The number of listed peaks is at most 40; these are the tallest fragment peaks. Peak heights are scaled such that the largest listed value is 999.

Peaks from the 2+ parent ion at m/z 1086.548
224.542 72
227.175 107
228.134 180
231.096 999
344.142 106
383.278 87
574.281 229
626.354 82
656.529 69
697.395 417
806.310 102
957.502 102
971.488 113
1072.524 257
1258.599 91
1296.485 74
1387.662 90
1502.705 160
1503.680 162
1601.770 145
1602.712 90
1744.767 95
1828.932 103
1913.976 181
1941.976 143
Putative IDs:
- RIIENAPYDSVEDVLNIPD, probability 99%
Chemical formula: C95H150N24O34
Matched intensity: 77%
Protein match: Photosystem II extrinsic protein U (psbU, P74765)
Protein positions: 83-101
Specificity: one end was not made by the enzyme
Residues the ladder does not order: R1-I3, E4-N5, P7-Y8, S10-E12, L15-N16, P18-D19
Peaks accounted for: {"internal-II": 227.18, "internal-LN": 228.13, "y2": 231.10, "internal-VED": 344.14, "b3": 383.28, "b5": 626.35, "b6": 697.40, "b8": 957.50, "b17^2": 971.49, "b9": 1072.52, "b12": 1387.66, "b13": 1502.71, "b14": 1601.77, "b16": 1828.93, "a17": 1913.98, "b17": 1941.98}

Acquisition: The study's record names Synechococcus sp. and Picosynechococcus sp. PCC 7002. APEX2 proximity labelling was used to map the thylakoid lumen proteome of the cyanobacterium Synechococcus sp. PCC 7002. Biotinylated proteins from cells expressing lumen-targeted PsbU-APEX2 were compared with those from cells expressing cytoplasmic GFP-APEX2 (two independent samples each) by label-free proteomics. In vivo biotin-phenol/H2O2 labelling, bead-beating lysis in RIPA buffer, streptavidin bead enrichment, on-bead trypsin digestion, STAGE-tip desalting; nanoLC on BEH C18 with a 160 min gradient, Q Exactive HF-X top-12 DDA; MaxQuant LFQ. Conditions of this sample: strain: PCC 7002; material: cells; medium: A+ medium, 37 °C, continuous light; treatment: biotin-phenol 2.5 mM 30 min then H2O2 10 mM 1 min (APEX2 labelling); extract: streptavidin enrichment of biotinylated proteins, on-bead trypsin digest. The protease used was trypsin. Acquisition instrument: Q Exactive HF-X. Where isotope peaks gave a fragment's charge, it was converted to its singly charged m/z.